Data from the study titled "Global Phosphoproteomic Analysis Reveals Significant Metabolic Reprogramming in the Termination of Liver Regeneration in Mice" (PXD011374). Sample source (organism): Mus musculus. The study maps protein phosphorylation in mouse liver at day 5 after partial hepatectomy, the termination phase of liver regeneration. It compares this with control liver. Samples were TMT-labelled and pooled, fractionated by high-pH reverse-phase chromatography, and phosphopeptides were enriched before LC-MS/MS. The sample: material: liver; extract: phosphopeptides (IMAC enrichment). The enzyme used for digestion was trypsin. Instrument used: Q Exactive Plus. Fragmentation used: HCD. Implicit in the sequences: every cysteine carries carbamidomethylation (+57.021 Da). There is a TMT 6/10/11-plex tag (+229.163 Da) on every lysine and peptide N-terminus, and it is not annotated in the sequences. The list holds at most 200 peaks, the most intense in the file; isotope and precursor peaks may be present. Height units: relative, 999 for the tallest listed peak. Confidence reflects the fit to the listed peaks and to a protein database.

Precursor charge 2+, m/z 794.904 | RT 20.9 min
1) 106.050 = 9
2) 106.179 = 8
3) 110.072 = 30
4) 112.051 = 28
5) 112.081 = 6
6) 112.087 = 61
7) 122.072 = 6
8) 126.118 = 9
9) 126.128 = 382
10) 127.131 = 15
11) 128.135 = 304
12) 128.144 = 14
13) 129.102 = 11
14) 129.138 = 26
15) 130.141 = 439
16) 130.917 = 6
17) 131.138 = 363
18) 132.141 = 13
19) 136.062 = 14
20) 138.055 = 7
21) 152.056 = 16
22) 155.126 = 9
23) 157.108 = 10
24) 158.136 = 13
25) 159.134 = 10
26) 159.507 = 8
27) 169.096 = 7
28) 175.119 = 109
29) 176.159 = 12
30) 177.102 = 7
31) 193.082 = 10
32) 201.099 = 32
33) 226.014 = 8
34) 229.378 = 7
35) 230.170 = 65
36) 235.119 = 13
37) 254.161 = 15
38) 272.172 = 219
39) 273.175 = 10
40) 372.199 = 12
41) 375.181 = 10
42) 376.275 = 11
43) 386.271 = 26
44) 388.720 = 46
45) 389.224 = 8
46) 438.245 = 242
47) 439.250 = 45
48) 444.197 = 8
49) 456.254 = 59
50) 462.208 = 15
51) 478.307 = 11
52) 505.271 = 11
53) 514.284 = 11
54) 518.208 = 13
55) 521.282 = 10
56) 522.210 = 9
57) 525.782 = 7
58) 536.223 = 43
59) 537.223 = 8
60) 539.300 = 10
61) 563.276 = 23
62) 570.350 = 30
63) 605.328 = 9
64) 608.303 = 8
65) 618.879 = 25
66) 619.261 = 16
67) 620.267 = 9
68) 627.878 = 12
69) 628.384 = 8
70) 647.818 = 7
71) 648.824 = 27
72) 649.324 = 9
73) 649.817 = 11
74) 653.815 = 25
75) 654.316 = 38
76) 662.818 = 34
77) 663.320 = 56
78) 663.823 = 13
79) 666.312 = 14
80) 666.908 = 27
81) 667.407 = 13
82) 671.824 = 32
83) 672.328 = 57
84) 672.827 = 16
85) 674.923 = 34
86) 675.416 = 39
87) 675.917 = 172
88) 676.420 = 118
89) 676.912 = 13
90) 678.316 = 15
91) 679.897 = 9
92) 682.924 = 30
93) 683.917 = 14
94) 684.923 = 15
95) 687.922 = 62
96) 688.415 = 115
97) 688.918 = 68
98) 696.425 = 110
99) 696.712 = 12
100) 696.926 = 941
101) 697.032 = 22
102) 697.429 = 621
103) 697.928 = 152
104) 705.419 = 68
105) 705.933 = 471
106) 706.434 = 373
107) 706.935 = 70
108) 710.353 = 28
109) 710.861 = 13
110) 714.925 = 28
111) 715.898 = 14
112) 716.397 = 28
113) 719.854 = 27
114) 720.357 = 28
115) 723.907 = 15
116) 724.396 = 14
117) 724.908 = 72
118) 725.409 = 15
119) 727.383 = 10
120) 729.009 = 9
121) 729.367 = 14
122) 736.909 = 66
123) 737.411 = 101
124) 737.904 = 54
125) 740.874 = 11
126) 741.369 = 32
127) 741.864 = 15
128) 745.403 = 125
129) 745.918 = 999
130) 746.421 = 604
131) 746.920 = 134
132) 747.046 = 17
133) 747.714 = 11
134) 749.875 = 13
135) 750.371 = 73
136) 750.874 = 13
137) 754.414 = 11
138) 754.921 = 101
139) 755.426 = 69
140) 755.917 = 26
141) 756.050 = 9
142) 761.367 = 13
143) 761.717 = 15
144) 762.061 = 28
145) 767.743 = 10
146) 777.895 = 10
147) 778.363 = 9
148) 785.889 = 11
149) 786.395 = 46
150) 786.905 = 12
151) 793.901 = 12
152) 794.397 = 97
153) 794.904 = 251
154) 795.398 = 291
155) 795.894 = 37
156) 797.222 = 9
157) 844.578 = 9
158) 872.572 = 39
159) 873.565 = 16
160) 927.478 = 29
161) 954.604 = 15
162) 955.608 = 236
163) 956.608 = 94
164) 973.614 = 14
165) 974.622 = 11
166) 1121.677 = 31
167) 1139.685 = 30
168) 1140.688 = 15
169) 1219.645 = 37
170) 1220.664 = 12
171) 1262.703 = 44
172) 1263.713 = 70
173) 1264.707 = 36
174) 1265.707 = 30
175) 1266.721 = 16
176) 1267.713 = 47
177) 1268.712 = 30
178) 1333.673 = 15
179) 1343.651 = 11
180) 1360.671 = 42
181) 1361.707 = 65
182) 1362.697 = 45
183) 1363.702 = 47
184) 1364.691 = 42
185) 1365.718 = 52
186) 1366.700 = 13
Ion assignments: 175.119 -> y1+; 272.172 -> y2+; 536.223 -> y4+; 386.271 -> b1+; 872.572 -> b3+; 157.108 -> y1-H2O+; 254.161 -> y2-H2O+; 438.245 -> y4-H3PO4+; 518.208 -> y4-H2O+; 619.261 -> y5-H3PO4+; 955.608 -> b4-H3PO4+; 478.307 -> b4-H3PO4++; 844.578 -> a3+; 745.918 -> precursor-H3PO4++; 786.395 -> precursor-NH3++; 794.904 -> precursor++; 112.087 -> imm R-NH3; 230.170 -> intact tag; 126.118 -> reporter ion; 126.128 -> reporter ion; 127.131 -> reporter ion; 128.135 -> reporter ion; 129.138 -> reporter ion; 130.141 -> reporter ion; 131.138 -> reporter ion; 132.141 -> reporter ion isotope; 273.175 -> y2+ isotope; 439.250 -> y4-H3PO4+ isotope; 537.223 -> y4+ isotope; 620.267 -> y5-H3PO4+ isotope; 746.421 -> precursor-H3PO4++ isotope; 746.920 -> precursor-H3PO4++ 2nd isotope; 956.608 -> b4-H3PO4+ isotope
Proposed peptides:
1) RKET(ph)PS(ph)PR (prob. 99%)
Modifications: phosphorylation on T4 and phosphorylation on S6
Intensity explained: 41%
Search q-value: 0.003
Species: Mus musculus
Precursor neutral mass: 1587.793 Da
Residues whose order the peaks leave open: K2-E3, P5-S6